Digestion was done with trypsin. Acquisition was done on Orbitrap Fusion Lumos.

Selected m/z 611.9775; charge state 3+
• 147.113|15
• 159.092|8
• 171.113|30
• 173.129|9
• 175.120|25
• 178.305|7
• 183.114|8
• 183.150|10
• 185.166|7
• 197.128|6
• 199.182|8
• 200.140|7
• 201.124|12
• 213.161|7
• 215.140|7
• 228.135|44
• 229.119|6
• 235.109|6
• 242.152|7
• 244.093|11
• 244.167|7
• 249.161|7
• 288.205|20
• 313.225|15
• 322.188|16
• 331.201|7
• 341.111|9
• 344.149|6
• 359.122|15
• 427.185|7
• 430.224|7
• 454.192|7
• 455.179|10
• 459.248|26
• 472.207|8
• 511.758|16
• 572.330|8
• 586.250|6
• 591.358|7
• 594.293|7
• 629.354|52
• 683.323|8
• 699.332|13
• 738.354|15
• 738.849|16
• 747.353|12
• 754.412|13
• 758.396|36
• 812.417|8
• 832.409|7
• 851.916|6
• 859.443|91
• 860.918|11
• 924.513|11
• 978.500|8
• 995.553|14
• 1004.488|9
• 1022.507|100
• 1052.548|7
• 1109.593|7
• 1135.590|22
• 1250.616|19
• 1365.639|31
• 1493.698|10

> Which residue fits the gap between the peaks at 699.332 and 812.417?
The gap is 113.085, which matches leucine or isoleucine (L/I), residue mass 113.084.

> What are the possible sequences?
  IGGIQDN[Deamidated]IYTEGLHFR | 98%

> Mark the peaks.
y8 (1022.507); y7 (859.443); y5 (629.354); b3 (228.135); y6 (758.396); y11 (1365.639); b2 (171.113); y3 (459.248); y1 (175.120); y9 (1135.590); y10 (1250.616); y8^2+ (511.758); y12-NH3^2+ (738.849); y2 (322.188); y12-H2O^2+ (738.354); int QDN[Deamidated] (359.122); b7 (699.332); y12^2+ (747.353); int N[Deamidated]I-CO (201.124); int QD (244.093); y15^2+ (860.918); y12 (1493.698); y8-H2O (1004.488); b8 (812.417); int IQDN[Deamidated] (472.207); y4 (572.330); y11^2+ (683.323); a3 (200.140); int IQ (242.152); y7^2+ (430.224); y14^2+ (832.409); int N[Deamidated]I (229.119); y15-H2O^2+ (851.916)

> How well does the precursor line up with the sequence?
The calculated m/z comes out at 611.9758, for an error of +2.7 ppm.

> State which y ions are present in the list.
y1, y2, y3, y4, y5, y6, y7, y8, y9, y10, y11, y12, y14 and y15.

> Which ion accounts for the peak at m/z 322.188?
That peak, m/z 322.188, is y2: the last 2 residues (FR), charge 1+.